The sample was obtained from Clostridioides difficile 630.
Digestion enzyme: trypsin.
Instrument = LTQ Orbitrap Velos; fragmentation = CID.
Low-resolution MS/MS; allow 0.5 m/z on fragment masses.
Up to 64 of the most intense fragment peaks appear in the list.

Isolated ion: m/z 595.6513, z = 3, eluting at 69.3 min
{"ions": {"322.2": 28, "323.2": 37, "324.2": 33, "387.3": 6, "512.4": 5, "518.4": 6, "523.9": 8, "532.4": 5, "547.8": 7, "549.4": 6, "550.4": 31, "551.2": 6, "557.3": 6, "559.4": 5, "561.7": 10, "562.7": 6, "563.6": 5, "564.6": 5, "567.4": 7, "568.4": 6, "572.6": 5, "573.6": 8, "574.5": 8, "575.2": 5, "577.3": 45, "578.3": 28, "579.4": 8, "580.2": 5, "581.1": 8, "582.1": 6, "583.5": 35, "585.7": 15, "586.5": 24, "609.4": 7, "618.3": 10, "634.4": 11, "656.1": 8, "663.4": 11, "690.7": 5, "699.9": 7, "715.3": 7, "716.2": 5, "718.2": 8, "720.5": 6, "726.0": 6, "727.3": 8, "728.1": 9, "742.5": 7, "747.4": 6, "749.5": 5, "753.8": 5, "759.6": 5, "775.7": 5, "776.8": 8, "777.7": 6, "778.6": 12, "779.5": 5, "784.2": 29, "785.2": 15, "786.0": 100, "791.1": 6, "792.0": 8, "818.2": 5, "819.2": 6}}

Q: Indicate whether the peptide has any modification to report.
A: No.

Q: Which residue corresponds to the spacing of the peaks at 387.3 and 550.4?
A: Taking the difference yields 163.1, in agreement with tyrosine (Y), residue mass 163.1.

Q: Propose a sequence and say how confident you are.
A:
* TLSTDPTKDYLYVLR (prob. 99%)

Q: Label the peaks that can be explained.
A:
mz,ion
387.3,y3
550.4,y4
551.2,y4 isotope
561.7,b10^2+
585.7,y9^2+
618.3,b11^2+
634.4,y10^2+
663.4,y5
786.0,y13^2+

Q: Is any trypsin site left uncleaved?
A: 1, located after K8.

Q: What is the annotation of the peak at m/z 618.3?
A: m/z 618.3 is identified as b11^2+, representing the first 11 residues (TLSTDPTKDYL), charge 2+.

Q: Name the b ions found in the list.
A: b10 and b11.